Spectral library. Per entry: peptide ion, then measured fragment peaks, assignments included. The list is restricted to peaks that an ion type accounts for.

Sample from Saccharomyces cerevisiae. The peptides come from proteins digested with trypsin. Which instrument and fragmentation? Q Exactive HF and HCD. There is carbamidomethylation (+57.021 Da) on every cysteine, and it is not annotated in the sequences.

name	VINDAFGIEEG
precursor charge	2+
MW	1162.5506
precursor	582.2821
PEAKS
- 120.081	23 (Imm-F)
- 143.118	13 (internal GI-CO)
- 171.113	13 (internal GI)
- 185.165	26 (a2)
- 187.071	100 (y2-H2O)
- 205.081	12 (y2)
- 213.160	12 (b2)
- 230.077	9 (internal ND)
- 231.097	7 (internal EE-CO)
- 241.082	55 (internal EE-H2O)
- 243.135	9 (internal IE)
- 259.092	20 (internal EE)
- 300.154	8 (internal GIE)
- 301.114	22 (internal NDA)
- 316.114	21 (y3-H2O)
- 334.125	9 (y3)
- 343.162	8 (internal IND)
- 414.199	8 (internal INDA)
- 442.236	8 (b4)
- 448.182	10 (internal NDAF)
- 513.267	8 (b5)
- 699.344	6 (b7-H2O)
- 700.332	12 (b7-NH3)
- 717.359	19 (b7)
END
Match confidence: 99%

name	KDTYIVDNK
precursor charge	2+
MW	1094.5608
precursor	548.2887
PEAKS
- 129.102	100 (y1-H2O)
- 130.086	15 (y1-NH3)
- 136.076	9 (Imm-Y)
- 147.113	26 (y1)
- 226.118	16 (b2-H2O)
- 227.101	6 (b2-NH3)
- 244.128	19 (b2)
- 261.156	29 (y2)
- 362.132	6 (internal DTY-H2O)
- 376.181	12 (y3)
- 380.146	10 (internal DTY)
- 475.254	14 (y4)
- 539.274	9 (parent-H2O++)
- 588.341	8 (y5)
- 621.329	8 (b5)
- 751.394	7 (y6)
- 835.418	11 (b7)
- 852.444	16 (y7)
- 967.472	18 (y8)
END
Match confidence: 99%

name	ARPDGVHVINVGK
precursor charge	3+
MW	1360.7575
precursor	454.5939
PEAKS
- 110.072	100 (Imm-H)
- 129.103	60 (y1-H2O)
- 130.087	27 (y1-NH3)
- 147.113	25 (y1)
- 186.124	15 (y2-H2O)
- 204.135	46 (y2)
- 211.120	11 (b2-NH3)
- 228.136	10 (internal IN)
- 327.204	20 (internal VIN)
- 367.191	99 (b7++)
- 383.732	14 (y7++)
- 416.725	50 (b8++)
- 440.225	19 (b4)
- 473.269	17 (b9++)
- 497.248	28 (b5)
- 568.321	38 (a6)
- 596.316	84 (b6)
- 629.399	23 (y6)
- 733.374	24 (b7)
END
Match confidence: 99%

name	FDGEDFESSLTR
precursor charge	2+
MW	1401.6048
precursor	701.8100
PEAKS
- 120.081	100 (Imm-F)
- 175.119	14 (y1)
- 235.107	34 (a2)
- 263.103	35 (b2)
- 302.098	15 (internal DGE)
- 320.124	18 (b3)
- 476.286	12 (y4)
- 563.315	46 (y5)
- 692.357	49 (y6)
- 839.426	64 (y7)
- 954.454	83 (y8)
- 1083.493	12 (y9)
- 1140.520	74 (y10)
- 1255.544	38 (y11)
END
Match confidence: 99%

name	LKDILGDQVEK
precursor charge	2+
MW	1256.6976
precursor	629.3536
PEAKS
- 129.102	100 (y1-H2O)
- 130.087	4 (y1-NH3)
- 147.113	9 (y1)
- 201.124	4 (internal DI-CO)
- 225.160	4 (b2-NH3)
- 229.118	4 (internal DI)
- 242.186	15 (b2)
- 258.146	5 (y2-H2O)
- 276.156	6 (y2)
- 301.114	4 (internal GDQ)
- 339.203	4 (b3-H2O)
- 357.214	18 (b3)
- 375.223	4 (y3)
- 400.182	4 (internal GDQV)
- 470.301	10 (b4)
- 485.271	4 (y4-H2O)
- 503.284	9 (y4)
- 572.814	19 (y10++)
- 583.383	4 (b5)
- 618.312	4 (y5)
- 675.331	39 (y6)
- 788.416	38 (y7)
- 901.499	22 (y8)
- 998.523	4 (y9-H2O)
- 1016.527	72 (y9)
END
Match confidence: 99%